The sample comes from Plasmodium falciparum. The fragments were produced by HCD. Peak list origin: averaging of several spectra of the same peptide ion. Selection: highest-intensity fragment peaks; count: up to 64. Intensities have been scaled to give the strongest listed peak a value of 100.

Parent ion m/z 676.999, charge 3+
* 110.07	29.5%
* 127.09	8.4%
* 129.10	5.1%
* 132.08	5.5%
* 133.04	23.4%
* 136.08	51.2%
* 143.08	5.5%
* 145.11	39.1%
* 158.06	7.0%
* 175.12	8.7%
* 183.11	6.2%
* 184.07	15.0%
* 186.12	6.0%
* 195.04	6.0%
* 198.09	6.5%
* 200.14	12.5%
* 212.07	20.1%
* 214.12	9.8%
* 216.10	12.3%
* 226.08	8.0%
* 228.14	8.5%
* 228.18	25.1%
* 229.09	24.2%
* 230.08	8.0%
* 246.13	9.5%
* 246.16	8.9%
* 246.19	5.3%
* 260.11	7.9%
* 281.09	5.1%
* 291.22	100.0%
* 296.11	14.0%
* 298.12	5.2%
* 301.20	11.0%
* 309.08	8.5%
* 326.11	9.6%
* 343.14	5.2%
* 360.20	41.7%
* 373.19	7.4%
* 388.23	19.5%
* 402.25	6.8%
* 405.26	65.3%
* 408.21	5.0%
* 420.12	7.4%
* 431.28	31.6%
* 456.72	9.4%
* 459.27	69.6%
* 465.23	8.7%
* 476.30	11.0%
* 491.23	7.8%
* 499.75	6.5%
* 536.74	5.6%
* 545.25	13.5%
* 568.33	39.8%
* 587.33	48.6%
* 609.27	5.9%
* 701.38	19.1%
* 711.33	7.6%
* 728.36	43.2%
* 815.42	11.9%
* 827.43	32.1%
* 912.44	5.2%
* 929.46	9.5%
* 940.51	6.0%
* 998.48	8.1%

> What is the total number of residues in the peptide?
14 residues long.

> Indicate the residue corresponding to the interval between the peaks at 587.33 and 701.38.
Subtraction gives 114.05, which matches the residue mass of asparagine (N) (114.04).

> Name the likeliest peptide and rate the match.
(itraq4)-TNVQNNNC(cam)IVC(cam)YNK(itraq4)
Match probability: 0.99

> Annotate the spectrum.
133.04 [immonium C(cam)], 136.08 [immonium Y], 145.11 [cleaved tag], 186.12 [internal NV-CO], 200.14 [internal VQ-CO], 214.12 [internal NV], 228.14 [internal VQ], 229.09 [internal NN], 246.16 [b1], 260.11 [internal VC(cam)], 291.22 [y1], 343.14 [internal NNN], 360.20 [b2], 373.19 [internal C(cam)IV], 388.23 [y2-NH3], 405.26 [y2], 431.28 [a3], 459.27 [b3], 568.33 [y3], 587.33 [b4], 701.38 [b5], 711.33 [y4-NH3], 728.36 [y4], 815.42 [b6], 827.43 [y5], 912.44 [b7-NH3], 929.46 [b7], 940.51 [y6]

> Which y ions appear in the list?
y1, y2, y3, y4, y5 and y6.

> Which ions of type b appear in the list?
b1, b2, b3, b4, b5, b6 and b7.

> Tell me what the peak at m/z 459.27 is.
The signal at m/z 459.27 corresponds to b3, namely the first 3 residues (TNV), charge 1+.